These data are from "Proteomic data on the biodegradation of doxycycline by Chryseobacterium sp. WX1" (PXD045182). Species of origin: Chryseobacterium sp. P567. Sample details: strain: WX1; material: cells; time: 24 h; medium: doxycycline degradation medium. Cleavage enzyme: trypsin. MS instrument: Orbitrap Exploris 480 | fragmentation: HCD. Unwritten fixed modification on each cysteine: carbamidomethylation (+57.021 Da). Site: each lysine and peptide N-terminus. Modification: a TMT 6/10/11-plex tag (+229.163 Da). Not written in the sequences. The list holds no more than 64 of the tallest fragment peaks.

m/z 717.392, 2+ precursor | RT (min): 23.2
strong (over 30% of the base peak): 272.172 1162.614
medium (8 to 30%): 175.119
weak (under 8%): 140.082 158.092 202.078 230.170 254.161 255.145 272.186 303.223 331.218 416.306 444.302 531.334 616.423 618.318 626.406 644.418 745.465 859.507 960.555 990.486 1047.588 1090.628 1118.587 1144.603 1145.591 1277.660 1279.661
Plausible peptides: {"TLSLTNTSDPR": "99%"}
Modified residues: only the fixed ones
Bonds covered: 10 of 10
Precursor neutral mass: 1432.769 Da
Peptide ends: one end was not made by the enzyme
Residues the ladder does not order: none
Annotation:
- y1, 175.119
- y2, 272.172
- y9, 990.486
- b1, 331.218
- b2, 444.302
- b3, 531.334
- b4, 644.418
- b5, 745.465
- b6, 859.507
- b7, 960.555
- b8, 1047.588
- b9, 1162.614
- y1-NH3, 158.092
- y2-H2O, 254.161
- y2-NH3, 255.145
- b4-H2O, 626.406
- b9-H2O, 1144.603
- b9-NH3, 1145.591
- a1, 303.223
- a2, 416.306
- a4, 616.423
- whole tag, 230.170